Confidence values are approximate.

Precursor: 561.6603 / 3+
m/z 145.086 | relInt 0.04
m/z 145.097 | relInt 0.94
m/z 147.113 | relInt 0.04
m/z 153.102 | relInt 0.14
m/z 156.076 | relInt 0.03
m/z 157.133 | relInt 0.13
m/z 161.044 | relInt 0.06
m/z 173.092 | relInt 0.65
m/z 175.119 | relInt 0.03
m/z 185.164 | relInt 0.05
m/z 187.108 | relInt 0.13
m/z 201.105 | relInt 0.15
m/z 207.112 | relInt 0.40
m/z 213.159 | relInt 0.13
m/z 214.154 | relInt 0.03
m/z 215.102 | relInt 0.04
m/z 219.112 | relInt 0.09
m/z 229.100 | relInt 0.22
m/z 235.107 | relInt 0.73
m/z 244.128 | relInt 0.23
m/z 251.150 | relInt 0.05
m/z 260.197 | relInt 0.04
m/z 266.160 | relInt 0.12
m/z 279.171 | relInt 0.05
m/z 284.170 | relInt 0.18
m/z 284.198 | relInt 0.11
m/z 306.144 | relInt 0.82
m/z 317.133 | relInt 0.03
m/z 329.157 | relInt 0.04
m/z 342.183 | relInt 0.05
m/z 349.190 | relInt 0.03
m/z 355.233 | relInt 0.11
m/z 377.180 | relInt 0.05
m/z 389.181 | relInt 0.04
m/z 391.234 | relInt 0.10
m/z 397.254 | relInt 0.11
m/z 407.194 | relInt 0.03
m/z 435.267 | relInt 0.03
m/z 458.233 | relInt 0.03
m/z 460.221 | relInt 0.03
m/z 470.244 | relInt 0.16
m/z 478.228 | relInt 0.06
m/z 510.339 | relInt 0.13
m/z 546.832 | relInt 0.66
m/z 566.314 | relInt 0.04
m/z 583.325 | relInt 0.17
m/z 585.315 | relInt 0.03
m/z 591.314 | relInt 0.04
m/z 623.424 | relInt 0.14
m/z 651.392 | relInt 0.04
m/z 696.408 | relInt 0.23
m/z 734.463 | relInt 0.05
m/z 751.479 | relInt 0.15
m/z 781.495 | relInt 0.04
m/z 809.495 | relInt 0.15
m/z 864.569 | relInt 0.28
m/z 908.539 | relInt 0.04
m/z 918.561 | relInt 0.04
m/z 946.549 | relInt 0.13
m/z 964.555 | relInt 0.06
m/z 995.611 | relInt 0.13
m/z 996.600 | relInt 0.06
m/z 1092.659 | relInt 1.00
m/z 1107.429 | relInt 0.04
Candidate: TAAYAIPMLQLLLHK, firm
PTMs: none
Calculated monoisotopic mass: 1681.9589 Da
Precursor error: +0.1 ppm
Explained intensity: 80%
Source protein: Probable ATP-dependent RNA helicase DDX56 (Ddx56, A0A0G2K0E0)
Position in protein: 58-72
Neutral mass: 1681.959 Da
Order not fixed by the main ion series: T1-A2
Ion assignments:
ion	m/z
a2	145.097
y1	147.113
b2	173.092
internal PM-CO	201.105
internal AY-CO	207.112
internal PM	229.100
internal AY	235.107
b3	244.128
internal LH	251.150
y2-H2O	266.160
y2	284.170
internal AAY	306.144
internal IPM	342.183
internal LQL	355.233
internal AAYA	377.180
b4-H2O	389.181
y3	397.254
b4	407.194
b5-H2O	460.221
internal PMLQ	470.244
b5	478.228
y4	510.339
y9²⁺	546.832
internal PMLQL	583.325
b6	591.314
y5	623.424
internal PMLQLL	696.408
y6-NH3	734.463
y6	751.479
y7	864.569
y8	995.611
y9	1092.659

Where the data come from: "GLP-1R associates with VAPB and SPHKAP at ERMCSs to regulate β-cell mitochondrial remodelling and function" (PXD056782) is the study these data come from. Source organism: Rattus norvegicus. Recorded for this sample: material: beta cell line (insulinoma cells); extract: anti-FLAG co-immunoprecipitate, on-bead tryptic digest. Cleavage enzyme: trypsin. The spectra come from Q Exactive, and fragmentation was by HCD.